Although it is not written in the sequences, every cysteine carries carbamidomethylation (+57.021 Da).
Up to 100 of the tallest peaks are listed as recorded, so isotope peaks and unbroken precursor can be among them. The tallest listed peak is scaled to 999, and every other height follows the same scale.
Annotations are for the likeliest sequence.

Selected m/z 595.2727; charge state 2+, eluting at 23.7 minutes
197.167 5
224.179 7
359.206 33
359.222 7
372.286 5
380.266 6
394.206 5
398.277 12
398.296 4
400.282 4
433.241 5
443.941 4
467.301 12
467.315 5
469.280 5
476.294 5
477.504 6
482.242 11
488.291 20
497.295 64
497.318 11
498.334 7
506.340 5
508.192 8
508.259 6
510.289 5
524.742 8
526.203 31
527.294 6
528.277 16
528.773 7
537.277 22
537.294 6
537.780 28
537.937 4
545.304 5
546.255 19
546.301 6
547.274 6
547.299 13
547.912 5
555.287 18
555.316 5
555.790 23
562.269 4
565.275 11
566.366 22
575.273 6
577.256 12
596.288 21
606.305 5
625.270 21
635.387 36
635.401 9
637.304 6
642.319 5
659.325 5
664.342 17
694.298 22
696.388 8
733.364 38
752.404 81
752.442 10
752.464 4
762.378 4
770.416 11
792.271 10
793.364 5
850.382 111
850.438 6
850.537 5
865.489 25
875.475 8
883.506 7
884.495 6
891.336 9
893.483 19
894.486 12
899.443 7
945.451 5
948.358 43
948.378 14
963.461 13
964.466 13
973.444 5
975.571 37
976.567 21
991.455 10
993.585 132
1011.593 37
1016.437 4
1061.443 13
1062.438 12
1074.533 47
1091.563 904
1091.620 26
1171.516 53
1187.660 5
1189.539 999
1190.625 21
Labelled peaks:
* 359.206 = y3
* 526.203 = y4
* 625.270 = y5
* 792.271 = y6
* 891.336 = y7
* 948.358 = y8
* 1061.443 = y9
* 398.277 = b4
* 565.275 = b5
* 664.342 = b6
* 508.192 = y4-H2O
* 527.294 = y5-H3PO4
* 694.298 = y6-H3PO4
* 793.364 = y7-H3PO4
* 850.382 = y8-H3PO4
* 963.461 = y9-H3PO4
* 482.242 = y9-H3PO4++
* 224.179 = b2-H2O
* 380.266 = b4-H2O
* 467.301 = b5-H3PO4
* 566.366 = b6-H3PO4
* 733.364 = b7-H3PO4
* 537.277 = a5
* 1189.539 = prec
* 964.466 = y9-H3PO4 isotope
* 1062.438 = y9 isotope
Peptide candidates:
#1 KLGVS[Phospho]VS[Phospho]PSR	fairly confident
PTMs: phosphorylation on S5 and phosphorylation on S7; Matched intensity: 43%; Backbone bonds with an ion: 7 of 9; Protein: Zinc finger CCCH domain-containing protein 18 (ZC3H18, Q86VM9); Protein's organism: Homo sapiens; Measured neutral mass: 1188.531 Da

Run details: Sample species: Homo sapiens. Experimental condition: strain: HEK293T; material: cell lysate; extract: TiO2 phosphopeptide enrichment. Digestion was done with trypsin.